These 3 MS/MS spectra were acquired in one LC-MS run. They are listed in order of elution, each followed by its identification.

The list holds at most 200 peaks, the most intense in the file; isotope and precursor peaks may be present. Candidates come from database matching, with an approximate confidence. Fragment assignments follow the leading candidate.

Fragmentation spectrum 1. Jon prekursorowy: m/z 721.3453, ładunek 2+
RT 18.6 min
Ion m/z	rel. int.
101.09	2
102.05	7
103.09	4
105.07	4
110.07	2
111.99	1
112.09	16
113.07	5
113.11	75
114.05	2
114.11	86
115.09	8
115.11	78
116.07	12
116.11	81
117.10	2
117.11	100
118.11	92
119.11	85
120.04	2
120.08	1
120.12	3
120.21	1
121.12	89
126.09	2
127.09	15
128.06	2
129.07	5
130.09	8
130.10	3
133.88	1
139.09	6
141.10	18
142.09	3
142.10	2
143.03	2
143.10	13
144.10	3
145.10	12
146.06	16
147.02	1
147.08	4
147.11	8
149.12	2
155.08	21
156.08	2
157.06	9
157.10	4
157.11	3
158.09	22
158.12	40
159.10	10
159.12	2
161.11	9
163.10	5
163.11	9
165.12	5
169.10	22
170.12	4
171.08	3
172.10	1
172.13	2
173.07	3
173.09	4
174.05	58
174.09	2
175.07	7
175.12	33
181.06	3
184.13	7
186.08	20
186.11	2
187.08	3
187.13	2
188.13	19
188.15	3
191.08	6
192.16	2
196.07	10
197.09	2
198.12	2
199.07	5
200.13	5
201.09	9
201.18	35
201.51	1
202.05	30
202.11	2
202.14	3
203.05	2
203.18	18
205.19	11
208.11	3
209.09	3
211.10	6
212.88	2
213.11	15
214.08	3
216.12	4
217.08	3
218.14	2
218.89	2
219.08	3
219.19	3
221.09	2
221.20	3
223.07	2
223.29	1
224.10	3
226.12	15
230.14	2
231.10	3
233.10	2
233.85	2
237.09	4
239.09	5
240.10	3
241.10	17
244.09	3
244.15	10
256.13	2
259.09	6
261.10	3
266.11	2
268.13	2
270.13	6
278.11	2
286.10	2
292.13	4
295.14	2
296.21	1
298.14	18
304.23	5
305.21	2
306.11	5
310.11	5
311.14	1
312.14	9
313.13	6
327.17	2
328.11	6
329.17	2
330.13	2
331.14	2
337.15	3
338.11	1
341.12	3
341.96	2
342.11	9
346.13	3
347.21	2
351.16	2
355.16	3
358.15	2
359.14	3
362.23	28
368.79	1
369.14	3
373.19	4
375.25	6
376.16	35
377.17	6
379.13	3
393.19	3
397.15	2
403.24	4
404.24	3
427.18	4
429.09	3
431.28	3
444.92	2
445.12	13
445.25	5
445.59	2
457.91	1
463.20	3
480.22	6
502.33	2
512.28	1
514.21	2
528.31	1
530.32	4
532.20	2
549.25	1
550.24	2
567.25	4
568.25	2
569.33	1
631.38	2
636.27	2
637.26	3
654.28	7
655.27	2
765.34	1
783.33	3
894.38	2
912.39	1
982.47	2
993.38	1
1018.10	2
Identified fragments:
175.12 y1 +R
393.19 y2 +W[Dioxidation]
480.22 y3 +S
567.25 y4 +S
654.28 y5 +S
783.33 y6 +E
362.23 b1 +[iTRAQ8plex]-G
530.32 b3 +PA
157.11 y1-H2O
158.09 y1-NH3
376.16 y2-NH3
463.20 y3-NH3
549.25 y4-H2O
550.24 y4-NH3
636.27 y5-H2O
637.26 y5-NH3
502.33 a3
102.05 E immonium
112.09 R-NH3 immonium
305.21 cleaved tag
113.11 reporter
114.11 reporter
115.11 reporter
116.11 reporter
117.11 reporter
118.11 reporter
119.11 reporter
120.12 reporter
121.12 reporter
377.17 y2-NH3 isotope
568.25 y4 isotope
Best match: [iTRAQ8plex]-GPAEESSSW[Dioxidation]R, 90%

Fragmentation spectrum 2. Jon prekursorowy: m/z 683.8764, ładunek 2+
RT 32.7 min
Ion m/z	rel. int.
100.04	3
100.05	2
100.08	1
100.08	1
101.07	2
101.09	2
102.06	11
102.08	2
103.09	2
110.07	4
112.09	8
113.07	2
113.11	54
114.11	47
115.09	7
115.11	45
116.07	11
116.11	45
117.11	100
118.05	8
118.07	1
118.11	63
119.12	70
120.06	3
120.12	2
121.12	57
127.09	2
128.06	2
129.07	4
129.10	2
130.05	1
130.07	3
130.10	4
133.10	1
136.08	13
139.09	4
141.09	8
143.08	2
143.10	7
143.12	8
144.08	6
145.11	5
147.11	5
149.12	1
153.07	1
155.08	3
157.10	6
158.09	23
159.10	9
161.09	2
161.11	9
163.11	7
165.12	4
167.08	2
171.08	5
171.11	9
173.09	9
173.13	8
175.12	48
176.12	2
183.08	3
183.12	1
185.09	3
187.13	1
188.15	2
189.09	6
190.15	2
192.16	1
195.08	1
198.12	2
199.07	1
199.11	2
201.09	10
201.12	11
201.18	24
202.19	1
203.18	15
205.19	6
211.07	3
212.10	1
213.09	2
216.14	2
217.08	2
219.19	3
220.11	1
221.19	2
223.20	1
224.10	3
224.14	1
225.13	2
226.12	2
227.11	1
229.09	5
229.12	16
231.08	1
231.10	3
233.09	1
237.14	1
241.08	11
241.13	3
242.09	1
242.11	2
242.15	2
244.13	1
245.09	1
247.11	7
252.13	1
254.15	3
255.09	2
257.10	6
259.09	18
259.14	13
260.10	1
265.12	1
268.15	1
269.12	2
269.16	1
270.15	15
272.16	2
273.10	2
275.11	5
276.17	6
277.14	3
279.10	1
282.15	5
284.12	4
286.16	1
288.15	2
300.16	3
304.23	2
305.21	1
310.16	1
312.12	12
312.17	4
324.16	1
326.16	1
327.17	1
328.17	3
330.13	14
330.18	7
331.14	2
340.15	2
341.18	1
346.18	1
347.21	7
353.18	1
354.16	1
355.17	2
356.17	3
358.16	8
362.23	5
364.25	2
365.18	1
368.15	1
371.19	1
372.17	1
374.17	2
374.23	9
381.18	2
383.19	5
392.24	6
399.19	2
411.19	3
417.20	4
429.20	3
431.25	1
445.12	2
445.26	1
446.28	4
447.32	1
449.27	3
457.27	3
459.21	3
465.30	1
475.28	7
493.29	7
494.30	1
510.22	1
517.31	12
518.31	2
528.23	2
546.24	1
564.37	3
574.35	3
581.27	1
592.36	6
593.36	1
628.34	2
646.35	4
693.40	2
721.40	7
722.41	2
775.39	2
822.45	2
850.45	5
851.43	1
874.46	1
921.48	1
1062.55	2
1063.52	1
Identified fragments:
175.12 y1 +R
276.17 y2 +T
347.21 y3 +A
446.28 y4 +V
517.31 y5 +A
646.35 y6 +E
775.39 y7 +E
874.46 y8 +V
392.24 b1 +[iTRAQ8plex]-S
493.29 b2 +T
592.36 b3 +V
721.40 b4 +E
850.45 b5 +E
921.48 b6 +A
158.09 y1-NH3
259.14 y2-NH3
330.18 y3-NH3
628.34 y6-H2O
475.28 b2-H2O
574.35 b3-H2O
364.25 a1
465.30 a2
564.37 a3
693.40 a4
822.45 a5
242.15 AVA internal
254.15 VAT-H2O internal
272.16 VAT internal
282.15 EAV-H2O internal
300.16 EAV internal
312.12 EEA-H2O internal
330.13 EEA internal
340.15 VEE-H2O internal
358.16 VEE internal
371.19 EAVA internal
429.20 VEEA internal
459.21 TVEE internal
102.06 E immonium
112.09 R-NH3 immonium
305.21 cleaved tag
113.11 reporter
114.11 reporter
115.11 reporter
116.11 reporter
117.11 reporter
118.11 reporter
119.12 reporter
120.12 reporter
121.12 reporter
176.12 y1 isotope
331.14 EEA internal isotope
494.30 b2 isotope
518.31 y5 isotope
593.36 b3 isotope
722.41 b4 isotope
Best match: [iTRAQ8plex]-STVEEAVATR, 99%

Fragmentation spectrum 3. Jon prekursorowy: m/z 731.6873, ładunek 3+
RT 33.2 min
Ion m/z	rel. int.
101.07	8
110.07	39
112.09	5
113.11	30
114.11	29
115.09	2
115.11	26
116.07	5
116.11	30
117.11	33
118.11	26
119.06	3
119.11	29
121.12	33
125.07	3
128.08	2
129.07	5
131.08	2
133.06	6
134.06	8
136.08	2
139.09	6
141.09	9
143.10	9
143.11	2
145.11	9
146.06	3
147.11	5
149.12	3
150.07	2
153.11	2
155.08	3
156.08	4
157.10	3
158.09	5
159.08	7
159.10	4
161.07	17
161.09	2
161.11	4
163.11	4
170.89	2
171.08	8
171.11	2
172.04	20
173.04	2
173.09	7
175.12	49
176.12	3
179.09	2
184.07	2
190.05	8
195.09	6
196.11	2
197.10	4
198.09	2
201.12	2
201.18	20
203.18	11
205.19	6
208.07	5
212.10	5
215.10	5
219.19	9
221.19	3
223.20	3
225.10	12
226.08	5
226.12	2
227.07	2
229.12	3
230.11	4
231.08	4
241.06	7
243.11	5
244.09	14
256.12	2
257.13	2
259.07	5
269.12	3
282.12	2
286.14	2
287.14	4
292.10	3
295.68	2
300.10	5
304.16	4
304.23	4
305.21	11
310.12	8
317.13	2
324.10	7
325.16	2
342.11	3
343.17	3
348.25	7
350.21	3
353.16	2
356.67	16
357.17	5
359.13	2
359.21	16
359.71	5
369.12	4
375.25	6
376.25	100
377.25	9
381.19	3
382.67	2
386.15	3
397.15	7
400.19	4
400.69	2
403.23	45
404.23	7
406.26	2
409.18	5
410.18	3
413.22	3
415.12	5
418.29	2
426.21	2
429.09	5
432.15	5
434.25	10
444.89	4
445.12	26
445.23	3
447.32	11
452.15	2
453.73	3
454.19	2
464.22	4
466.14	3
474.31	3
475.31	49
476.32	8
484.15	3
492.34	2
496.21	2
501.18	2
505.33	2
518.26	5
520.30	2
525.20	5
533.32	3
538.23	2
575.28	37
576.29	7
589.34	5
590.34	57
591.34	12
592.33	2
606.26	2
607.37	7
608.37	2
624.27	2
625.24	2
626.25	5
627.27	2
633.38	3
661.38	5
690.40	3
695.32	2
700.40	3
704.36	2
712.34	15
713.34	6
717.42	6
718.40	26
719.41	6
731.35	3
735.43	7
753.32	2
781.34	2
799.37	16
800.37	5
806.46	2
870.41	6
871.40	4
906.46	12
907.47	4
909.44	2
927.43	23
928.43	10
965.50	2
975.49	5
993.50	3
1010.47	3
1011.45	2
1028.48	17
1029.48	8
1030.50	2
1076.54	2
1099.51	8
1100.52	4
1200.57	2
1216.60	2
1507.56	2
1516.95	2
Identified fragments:
175.12 y1 +R
304.16 y2 +E
403.23 y3 +V
518.26 y4 +D
575.28 y5 +G
712.34 y6 +H
356.67 y6^2
799.37 y7 +S
400.19 y7^2
870.41 y8 +A
927.43 y9 +G
464.22 y9^2
1028.48 y10 +T
1099.51 y11 +A
1200.57 y12 +T
376.25 b1 +[iTRAQ8plex]-A
475.31 b2 +V
590.34 b3 +D
718.40 b4 +Q
158.09 y1-NH3
287.14 y2-NH3
695.32 y6-NH3
1010.47 y10-H2O
1011.45 y10-NH3
700.40 b4-H2O
348.25 a1
447.32 a2
690.40 a4
129.07 GA internal
131.08 TG-CO internal
155.08 TA-H2O internal
159.08 TG internal
173.09 TA internal
195.09 HG internal
197.10 SH-CO internal
201.12 VE-CO internal
212.10 ATG-H2O internal
215.10 VD internal
225.10 SH internal
229.12 VE internal
230.11 ATG internal
244.09 DQ internal
282.12 SHG internal
310.12 HGD internal
343.17 VDQ internal
353.16 GASH internal
397.15 SHGD internal
409.18 HGDV internal
101.07 Q immonium
110.07 H immonium
112.09 R-NH3 immonium
305.21 cleaved tag
113.11 reporter
114.11 reporter
115.11 reporter
116.11 reporter
117.11 reporter
118.11 reporter
119.11 reporter
121.12 reporter
176.12 y1 isotope
357.17 y6^2 isotope
377.25 b1 isotope
400.69 y7^2 isotope
404.23 y3 isotope
476.32 b2 isotope
576.29 y5 isotope
591.34 b3 isotope
713.34 y6 isotope
719.41 b4 isotope
800.37 y7 isotope
871.40 y8 isotope
928.43 y9 isotope
1029.48 y10 isotope
1100.52 y11 isotope
Best match: [iTRAQ8plex]-AVDQWSTATGASHGDVER as its M+2 isotope, 85%

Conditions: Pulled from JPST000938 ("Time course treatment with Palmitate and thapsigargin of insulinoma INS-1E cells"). The sample was obtained from Rattus rattus. The sample: material: INS-1E insulinoma cells; strain: INS-1E. Proteolysis was carried out with trypsin. MS2 spectra: HCD, acquired on LTQ Orbitrap Velos.